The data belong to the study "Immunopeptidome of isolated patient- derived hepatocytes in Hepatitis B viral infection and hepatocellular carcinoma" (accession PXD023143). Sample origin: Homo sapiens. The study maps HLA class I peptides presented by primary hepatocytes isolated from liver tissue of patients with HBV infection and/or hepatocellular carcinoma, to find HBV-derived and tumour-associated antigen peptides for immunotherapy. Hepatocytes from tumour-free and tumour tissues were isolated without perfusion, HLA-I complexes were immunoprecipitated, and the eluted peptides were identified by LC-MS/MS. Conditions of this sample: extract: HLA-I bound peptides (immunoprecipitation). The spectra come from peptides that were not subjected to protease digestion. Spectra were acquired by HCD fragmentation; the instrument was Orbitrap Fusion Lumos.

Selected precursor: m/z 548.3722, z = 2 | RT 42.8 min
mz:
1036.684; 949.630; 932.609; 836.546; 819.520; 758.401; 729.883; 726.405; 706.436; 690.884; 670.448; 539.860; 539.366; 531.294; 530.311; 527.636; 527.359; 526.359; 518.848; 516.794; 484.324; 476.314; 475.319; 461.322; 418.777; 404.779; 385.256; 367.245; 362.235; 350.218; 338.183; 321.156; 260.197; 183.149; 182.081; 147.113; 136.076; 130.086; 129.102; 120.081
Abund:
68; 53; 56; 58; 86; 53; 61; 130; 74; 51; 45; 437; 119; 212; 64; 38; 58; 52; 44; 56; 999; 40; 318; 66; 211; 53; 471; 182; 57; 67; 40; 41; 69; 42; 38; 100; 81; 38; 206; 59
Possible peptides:
#1 RRLPTVLLK (confidence 98%)
Elemental formula: C50H94N16O11
Matched intensity: 42%
Bond coverage: 4 of 8
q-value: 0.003
Observed mass: 1094.730 Da
Peak assignments: precursor-NH3++ at 539.860; b8++ at 475.319; b7++ at 418.777; y1-H2O at 129.102; RLP internal at 367.245; precursor-H2O++ at 539.366; y1 at 147.113; b7-NH3 at 819.520; b6-NH3 at 706.436; y2 at 260.197; b7 at 836.546; b6++ at 362.235; b8-NH3 at 932.609; b8 at 949.630; y6 at 670.448; y1-NH3 at 130.086